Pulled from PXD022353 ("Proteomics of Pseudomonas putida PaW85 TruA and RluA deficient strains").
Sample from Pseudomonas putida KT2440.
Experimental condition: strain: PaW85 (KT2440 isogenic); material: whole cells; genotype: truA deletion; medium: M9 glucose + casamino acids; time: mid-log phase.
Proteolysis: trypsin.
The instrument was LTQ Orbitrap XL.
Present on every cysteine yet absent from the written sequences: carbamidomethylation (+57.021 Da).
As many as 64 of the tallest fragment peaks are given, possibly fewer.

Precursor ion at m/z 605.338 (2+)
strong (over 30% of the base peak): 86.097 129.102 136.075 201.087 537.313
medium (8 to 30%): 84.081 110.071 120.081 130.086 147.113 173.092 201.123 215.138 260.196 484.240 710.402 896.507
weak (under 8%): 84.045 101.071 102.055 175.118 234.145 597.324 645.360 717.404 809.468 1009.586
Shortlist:
* AELSVLISYSK	confident, 99%
PTMs: none
Theoretical neutral mass: 1208.6653 Da
Backbone bonds with an ion: 8 of 10
From protein: NAD-specific glutamate dehydrogenase (gdhB, Q88L55)
Precursor neutral mass: 1208.661 Da
Residues whose order the peaks leave open: A1-E2, S8-Y9
Peak labels:
mz,ion
84.05,imm. E-H2O
84.08,imm. K-NH3
86.10,imm. L/I
102.06,imm. E
129.10,y1-H2O
130.09,y1-NH3
136.08,imm. Y
147.11,y1
173.09,a2
201.09,b2
201.12,int. LS
234.15,y2
484.24,y4
597.32,y5
710.40,y6
809.47,y7
896.51,y8
1009.59,y9